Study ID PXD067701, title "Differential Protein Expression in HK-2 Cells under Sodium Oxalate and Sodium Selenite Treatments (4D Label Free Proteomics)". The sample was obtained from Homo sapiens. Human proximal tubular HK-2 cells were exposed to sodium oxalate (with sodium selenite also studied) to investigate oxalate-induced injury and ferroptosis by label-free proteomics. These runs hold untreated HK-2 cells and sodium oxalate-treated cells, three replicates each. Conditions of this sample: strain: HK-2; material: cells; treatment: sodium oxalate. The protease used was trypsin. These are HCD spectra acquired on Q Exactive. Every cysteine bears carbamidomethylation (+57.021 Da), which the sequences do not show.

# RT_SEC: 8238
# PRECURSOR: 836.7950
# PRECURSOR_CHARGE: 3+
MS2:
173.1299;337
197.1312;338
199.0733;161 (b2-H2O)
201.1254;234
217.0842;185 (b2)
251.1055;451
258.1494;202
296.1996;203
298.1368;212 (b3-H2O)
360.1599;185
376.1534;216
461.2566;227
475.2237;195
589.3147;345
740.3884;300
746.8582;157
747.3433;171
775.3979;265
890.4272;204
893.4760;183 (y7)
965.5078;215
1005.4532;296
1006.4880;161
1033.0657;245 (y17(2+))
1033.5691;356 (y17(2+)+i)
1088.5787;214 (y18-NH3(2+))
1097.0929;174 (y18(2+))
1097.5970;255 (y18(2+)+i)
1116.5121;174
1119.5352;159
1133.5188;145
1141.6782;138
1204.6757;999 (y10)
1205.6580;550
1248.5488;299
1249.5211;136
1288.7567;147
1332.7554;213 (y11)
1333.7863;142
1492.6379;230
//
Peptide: DTVQTYNQLLKPTLSEIELFR (90%)
Modified residues: none | Elemental formula: C113H182N28O36 | Calculated mass: 2507.3272 Da | Intensity explained: 32% | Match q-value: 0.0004 | Source protein: U5 small nuclear ribonucleoprotein 200 kDa helicase (SNRNP200, O75643) | Protein positions: 996-1016 | Protein's organism: Homo sapiens | Neutral mass: 2507.363 Da | Specificity: one end was not made by the enzyme